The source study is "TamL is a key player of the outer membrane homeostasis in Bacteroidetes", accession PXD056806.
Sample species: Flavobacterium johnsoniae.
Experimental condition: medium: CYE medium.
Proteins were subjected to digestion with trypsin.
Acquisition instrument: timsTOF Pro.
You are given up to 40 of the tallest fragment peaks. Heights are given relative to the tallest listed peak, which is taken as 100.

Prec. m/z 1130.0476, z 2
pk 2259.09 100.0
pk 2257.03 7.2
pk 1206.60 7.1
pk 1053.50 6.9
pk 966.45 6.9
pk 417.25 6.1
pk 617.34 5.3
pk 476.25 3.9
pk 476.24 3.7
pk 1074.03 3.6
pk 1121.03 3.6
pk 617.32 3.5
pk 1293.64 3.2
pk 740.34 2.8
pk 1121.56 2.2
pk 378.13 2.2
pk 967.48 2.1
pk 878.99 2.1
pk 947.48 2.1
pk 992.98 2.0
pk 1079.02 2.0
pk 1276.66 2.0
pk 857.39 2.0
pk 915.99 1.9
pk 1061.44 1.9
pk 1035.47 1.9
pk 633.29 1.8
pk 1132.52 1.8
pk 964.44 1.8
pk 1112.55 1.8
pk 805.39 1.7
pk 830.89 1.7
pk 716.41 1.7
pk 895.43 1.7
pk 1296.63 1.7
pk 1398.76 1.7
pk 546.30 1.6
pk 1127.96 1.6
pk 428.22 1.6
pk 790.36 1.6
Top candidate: YLAQDFDLSPYETVAENVGK
Probability correct: 0.90
Chemical formula: C102H151N23O35 | Monoisotopic mass: 2258.0743 Da | Share of listed intensity explained: 70% | Observed mass: 2258.081 Da | Stretches of unproven order: Y1-Q4, D5-L8, P10-V14, A15-E16, N17-K20
Matched peaks:
pk 2259.09 100.0 <parent>
pk 2257.03 7.2 <?>
pk 1206.60 7.1 <y11>
pk 1053.50 6.9 <b9>
pk 966.45 6.9 <b8>
pk 417.25 6.1 <y4>
pk 617.34 5.3 <?>
pk 476.25 3.9 <b4>
pk 476.24 3.7 <?>
pk 1074.03 3.6 <?>
pk 1121.03 3.6 <parent-H2O²⁺>
pk 617.32 3.5 <y6>
pk 1293.64 3.2 <y12>
pk 740.34 2.8 <?>
pk 1121.56 2.2 <?>
pk 378.13 2.2 <internal DFD>
pk 967.48 2.1 <?>
pk 878.99 2.1 <?>
pk 947.48 2.1 <?>
pk 992.98 2.0 <?>
pk 1079.02 2.0 <?>
pk 1276.66 2.0 <?>
pk 857.39 2.0 <?>
pk 915.99 1.9 <?>
pk 1061.44 1.9 <?>
pk 1035.47 1.9 <b9-H2O>
pk 633.29 1.8 <?>
pk 1132.52 1.8 <b10-H2O>
pk 964.44 1.8 <?>
pk 1112.55 1.8 <?>
pk 805.39 1.7 <?>
pk 830.89 1.7 <?>
pk 716.41 1.7 <?>
pk 895.43 1.7 <?>
pk 1296.63 1.7 <?>
pk 1398.76 1.7 <?>
pk 546.30 1.6 <?>
pk 1127.96 1.6 <?>
pk 428.22 1.6 <internal LAQD>
pk 790.36 1.6 <?>